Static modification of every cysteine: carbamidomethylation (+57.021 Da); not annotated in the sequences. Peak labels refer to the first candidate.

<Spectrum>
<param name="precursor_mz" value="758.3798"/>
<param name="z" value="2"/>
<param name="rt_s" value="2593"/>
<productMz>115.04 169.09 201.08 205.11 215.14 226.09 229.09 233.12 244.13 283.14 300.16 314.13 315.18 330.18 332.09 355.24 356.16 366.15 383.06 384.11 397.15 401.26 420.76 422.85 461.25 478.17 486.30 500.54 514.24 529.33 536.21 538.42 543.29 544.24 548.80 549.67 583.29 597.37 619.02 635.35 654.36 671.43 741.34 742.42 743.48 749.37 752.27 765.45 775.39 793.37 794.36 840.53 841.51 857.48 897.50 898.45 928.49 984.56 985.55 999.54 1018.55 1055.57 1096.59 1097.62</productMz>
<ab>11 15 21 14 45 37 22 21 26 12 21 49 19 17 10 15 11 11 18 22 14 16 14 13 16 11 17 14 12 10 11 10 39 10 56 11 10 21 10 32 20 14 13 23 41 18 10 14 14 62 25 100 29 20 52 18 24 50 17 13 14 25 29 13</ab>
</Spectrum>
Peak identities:
| m/z | ion |
|---|---|
| 205.11 | a2 |
| 215.14 | b2-H2O |
| 226.09 | y2-H2O |
| 233.12 | b2 |
| 244.13 | y2 |
| 314.13 | b3-H2O |
| 315.18 | y3 |
| 332.09 | b3 |
| 420.76 | y8^2 |
| 461.25 | b4 |
| 478.17 | y4 |
| 514.24 | b5-H2O |
| 743.48 | y7 |
| 749.37 | precursor-H2O^2 |
| 840.53 | y8 |
| 841.51 | y8 M+1 |
| 897.50 | y9 |
| 898.45 | y9 M+1 |
| 984.56 | y10 |
| 985.55 | y10 M+1 |
| 1055.57 | y11 |
Peptide matches:
* MTVEASGPPPAYAPK (near certain, 99%)
PTMs: none
Chemical formula: C68H106N16O21S
Monoisotopic mass: 1514.7439 Da
Error: +0.7 ppm
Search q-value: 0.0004
Order taken from the database: M1-T2, P9-A11, P14-K15

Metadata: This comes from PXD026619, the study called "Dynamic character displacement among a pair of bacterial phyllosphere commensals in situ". Species in the dataset: Rhizobium sp. Leaf68 and Sphingomonas sp. Leaf257. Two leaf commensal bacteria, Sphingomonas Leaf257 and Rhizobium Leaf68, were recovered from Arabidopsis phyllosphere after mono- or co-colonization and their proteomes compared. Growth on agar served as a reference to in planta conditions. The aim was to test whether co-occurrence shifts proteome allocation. Protease for the digest: trypsin. Fragmentation by HCD; spectra measured on Orbitrap Fusion. Fragment m/z values are accurate only to about 0.5.